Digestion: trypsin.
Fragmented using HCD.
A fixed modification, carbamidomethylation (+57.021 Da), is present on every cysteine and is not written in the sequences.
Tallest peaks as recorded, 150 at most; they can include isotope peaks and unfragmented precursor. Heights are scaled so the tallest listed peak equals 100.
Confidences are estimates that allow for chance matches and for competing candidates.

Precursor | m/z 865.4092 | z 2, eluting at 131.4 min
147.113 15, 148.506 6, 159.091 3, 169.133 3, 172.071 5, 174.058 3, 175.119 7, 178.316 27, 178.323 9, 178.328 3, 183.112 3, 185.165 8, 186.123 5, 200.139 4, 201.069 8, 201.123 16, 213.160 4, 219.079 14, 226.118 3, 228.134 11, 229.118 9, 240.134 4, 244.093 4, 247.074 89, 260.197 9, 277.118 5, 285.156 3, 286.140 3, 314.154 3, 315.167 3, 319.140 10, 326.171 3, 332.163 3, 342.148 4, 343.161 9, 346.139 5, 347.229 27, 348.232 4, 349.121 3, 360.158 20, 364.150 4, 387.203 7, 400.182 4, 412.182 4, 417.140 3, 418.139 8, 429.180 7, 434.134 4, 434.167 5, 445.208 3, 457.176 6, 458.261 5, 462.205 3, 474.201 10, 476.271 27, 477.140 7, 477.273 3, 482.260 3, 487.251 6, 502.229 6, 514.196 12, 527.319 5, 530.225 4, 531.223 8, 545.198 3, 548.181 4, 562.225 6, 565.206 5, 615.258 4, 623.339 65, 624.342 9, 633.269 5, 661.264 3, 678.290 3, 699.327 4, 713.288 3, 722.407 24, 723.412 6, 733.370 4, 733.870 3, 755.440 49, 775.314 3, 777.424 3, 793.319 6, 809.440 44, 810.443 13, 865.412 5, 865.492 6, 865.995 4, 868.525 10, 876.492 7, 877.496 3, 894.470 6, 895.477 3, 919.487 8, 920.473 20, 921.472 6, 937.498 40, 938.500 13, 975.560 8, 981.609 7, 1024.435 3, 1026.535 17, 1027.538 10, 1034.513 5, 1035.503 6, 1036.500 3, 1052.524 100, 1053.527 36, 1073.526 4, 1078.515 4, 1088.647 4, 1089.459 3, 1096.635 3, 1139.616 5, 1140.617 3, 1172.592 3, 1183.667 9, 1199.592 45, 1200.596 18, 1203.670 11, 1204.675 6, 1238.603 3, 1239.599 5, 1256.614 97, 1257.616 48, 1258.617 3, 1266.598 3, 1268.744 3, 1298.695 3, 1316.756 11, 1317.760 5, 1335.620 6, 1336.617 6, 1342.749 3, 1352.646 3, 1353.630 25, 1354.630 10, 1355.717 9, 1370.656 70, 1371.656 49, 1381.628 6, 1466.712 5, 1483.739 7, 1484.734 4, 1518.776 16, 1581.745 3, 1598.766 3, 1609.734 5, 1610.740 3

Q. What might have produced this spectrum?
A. MDINGFDQSVFESIK
Reliability: near certain, 99%

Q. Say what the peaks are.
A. y1 at 147.113; y2 at 260.197; y3 at 347.229; y4 at 476.271; y5 at 623.339; y6 at 722.407; y7 at 809.440; y8 at 937.498; y9 at 1052.524; y10 at 1199.592; y11 at 1256.614; y12 at 1370.656; y13 at 1483.739; y14 at 1598.766; b2 at 247.074; b3 at 360.158; b4 at 474.201; b5 at 531.223; b6 at 678.290; b7 at 793.319; y4-H2O at 458.261; y8-H2O at 919.487; y8-NH3 at 920.473; y9-H2O at 1034.513; y9-NH3 at 1035.503; y11-H2O at 1238.603; y11-NH3 at 1239.599; y12-H2O at 1352.646; y12-NH3 at 1353.630; y13-NH3 at 1466.712; y13-H2O 2+ at 733.370; y14-NH3 at 1581.745; b3-H2O at 342.148; b4-NH3 at 457.176; b5-NH3 at 514.196; b6-NH3 at 661.264; b7-H2O at 775.314; b10-H2O at 1089.459; a2 at 219.079; a3 at 332.163; parent 2+ at 865.412; NG internal at 172.071; SI-H2O internal at 183.112; IN-CO internal at 200.139; SI internal at 201.123; IN internal at 228.134; DI internal at 229.118; DQ internal at 244.093; FE internal at 277.118; ING internal at 285.156; QSV internal at 315.167; NGF internal at 319.140; DIN internal at 343.161; FES-H2O internal at 346.139; FES internal at 364.150; DING internal at 400.182; NGFD internal at 434.167; y3 isotope at 348.232; y4 isotope at 477.273; y5 isotope at 624.342; y6 isotope at 723.412; y13-H2O 2+ isotope at 733.870; y7 isotope at 810.443; y8-NH3 isotope at 921.472; y8 isotope at 938.500; y9-NH3 isotope at 1036.500; y9 isotope at 1053.527; y10 isotope at 1200.596; y11 isotope at 1257.616; y11 2nd isotope at 1258.617; y12-NH3 isotope at 1354.630; y12 isotope at 1371.656; y13 isotope at 1484.734
Looks chimeric with: LVYGDSDLLPGLVVDR [z=2] - y1 at 175.119; b2 at 213.160; y7 at 755.440; y8 at 868.525; y9 at 981.609; y10 at 1096.635; y11 at 1183.667; y12 at 1298.695; y13 at 1355.717; y14 at 1518.776